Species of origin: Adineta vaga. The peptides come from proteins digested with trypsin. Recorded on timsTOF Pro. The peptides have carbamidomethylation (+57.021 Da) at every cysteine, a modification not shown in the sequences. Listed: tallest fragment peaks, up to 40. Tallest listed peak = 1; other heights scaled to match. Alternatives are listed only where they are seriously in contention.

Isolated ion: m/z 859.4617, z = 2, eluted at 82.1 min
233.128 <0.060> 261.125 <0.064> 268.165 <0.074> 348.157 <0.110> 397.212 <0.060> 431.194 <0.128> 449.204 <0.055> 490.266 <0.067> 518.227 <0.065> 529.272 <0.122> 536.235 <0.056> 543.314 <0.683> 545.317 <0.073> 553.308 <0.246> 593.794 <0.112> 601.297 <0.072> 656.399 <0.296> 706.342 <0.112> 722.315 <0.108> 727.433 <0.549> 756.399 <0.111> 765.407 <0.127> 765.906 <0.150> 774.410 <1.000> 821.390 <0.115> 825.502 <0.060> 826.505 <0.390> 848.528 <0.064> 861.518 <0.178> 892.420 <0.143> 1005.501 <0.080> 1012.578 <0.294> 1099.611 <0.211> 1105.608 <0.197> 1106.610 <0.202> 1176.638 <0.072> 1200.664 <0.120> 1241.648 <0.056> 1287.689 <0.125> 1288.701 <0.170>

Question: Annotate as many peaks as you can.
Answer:
543.31  y5
656.40  y6
727.43  y7
826.51  y8
1012.58  y9
1099.61  y10
1200.66  y11
1287.69  y12
774.41  y14^2+
268.17  b3
706.34  b7
892.42  b8
765.41  y14-H2O^2+
765.91  y14-NH3^2+
601.30  b6-H2O
233.13  internal PY-CO
261.13  internal PY
348.16  internal PYS
397.21  internal ALPD
449.20  internal PYST
536.24  internal PYSTS
722.32  internal PYSTSW
1288.70  y12 13C

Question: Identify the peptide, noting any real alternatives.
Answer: GLPYSTSWVALPDIAK
Match confidence: 0.99
Next best: none found

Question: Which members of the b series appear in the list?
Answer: b3, b7 and b8.

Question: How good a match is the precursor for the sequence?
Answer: Against the calculated m/z of 859.4616, the error is +0.1 ppm.

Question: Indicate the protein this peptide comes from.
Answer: GST N-terminal domain-containing protein (XAT740_LOCUS56856, A0A816FFQ2, Adineta ricciae), residues 42 to 57.